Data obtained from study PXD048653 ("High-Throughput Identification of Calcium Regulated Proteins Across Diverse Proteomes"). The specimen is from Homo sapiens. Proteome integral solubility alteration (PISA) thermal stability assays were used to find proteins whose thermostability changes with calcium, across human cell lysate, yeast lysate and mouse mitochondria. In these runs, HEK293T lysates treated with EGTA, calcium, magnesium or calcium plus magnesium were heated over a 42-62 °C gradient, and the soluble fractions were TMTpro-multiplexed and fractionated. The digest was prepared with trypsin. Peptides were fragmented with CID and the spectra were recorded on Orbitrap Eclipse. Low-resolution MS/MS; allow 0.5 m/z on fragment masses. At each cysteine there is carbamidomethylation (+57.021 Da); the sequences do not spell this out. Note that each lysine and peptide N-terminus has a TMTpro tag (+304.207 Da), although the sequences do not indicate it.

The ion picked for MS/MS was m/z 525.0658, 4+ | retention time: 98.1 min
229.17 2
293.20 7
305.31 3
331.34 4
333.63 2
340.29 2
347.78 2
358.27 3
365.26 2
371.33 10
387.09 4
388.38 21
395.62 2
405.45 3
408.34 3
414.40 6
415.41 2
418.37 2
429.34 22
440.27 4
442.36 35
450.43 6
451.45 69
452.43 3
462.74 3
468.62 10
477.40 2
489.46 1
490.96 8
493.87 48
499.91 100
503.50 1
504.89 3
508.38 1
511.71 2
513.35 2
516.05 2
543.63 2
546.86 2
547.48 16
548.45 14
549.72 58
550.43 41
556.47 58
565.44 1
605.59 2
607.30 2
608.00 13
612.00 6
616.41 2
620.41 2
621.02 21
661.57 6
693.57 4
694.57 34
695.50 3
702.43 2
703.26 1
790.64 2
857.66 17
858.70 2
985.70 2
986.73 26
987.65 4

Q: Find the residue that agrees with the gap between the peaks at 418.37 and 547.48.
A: The step is 129.11; glutamate (E) has residue mass 129.04 and matches it.

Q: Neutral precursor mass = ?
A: 2096.234 Da, where the mass equals 4 times (m/z − 1.00728).

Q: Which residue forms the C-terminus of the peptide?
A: Lysine, written K.

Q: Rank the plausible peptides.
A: IEFYELDKK (firm, 99%)

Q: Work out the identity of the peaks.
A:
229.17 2 ?
293.20 7 ?
305.31 3 ?
331.34 4 ?
333.63 2 ?
340.29 2 ?
347.78 2 ?
358.27 3 ?
365.26 2 ?
371.33 10 y4^3
387.09 4 ?
388.38 21 ?
395.62 2 ?
405.45 3 ?
408.34 3 ?
414.40 6 ?
415.41 2 ?
418.37 2 b1
429.34 22 b4^2
440.27 4 ?
442.36 35 y2^2
450.43 6 ?
451.45 69 y1
452.43 3 y1 M+1
462.74 3 ?
468.62 10 ?
477.40 2 ?
489.46 1 ?
490.96 8 ?
493.87 48 b5^2
499.91 100 y3^2
503.50 1 ?
504.89 3 ?
508.38 1 ?
511.71 2 ?
513.35 2 ?
516.05 2 ?
543.63 2 ?
546.86 2 ?
547.48 16 b2
548.45 14 ?
549.72 58 ?
550.43 41 b6^2
556.47 58 y4^2
565.44 1 ?
605.59 2 ?
607.30 2 ?
608.00 13 b7^2
612.00 6 y5-H2O^2
616.41 2 ?
620.41 2 ?
621.02 21 y5^2
661.57 6 ?
693.57 4 y6-H2O^2
694.57 34 b3
695.50 3 b3 M+1
702.43 2 ?
703.26 1 ?
790.64 2 ?
857.66 17 b4
858.70 2 b4 M+1
985.70 2 ?
986.73 26 b5
987.65 4 b5 M+1

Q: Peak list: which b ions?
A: b1, b2, b3, b4, b5, b6 and b7.

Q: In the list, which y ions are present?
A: y1, y2, y3, y4 and y5.

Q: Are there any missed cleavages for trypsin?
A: 1 (after K8).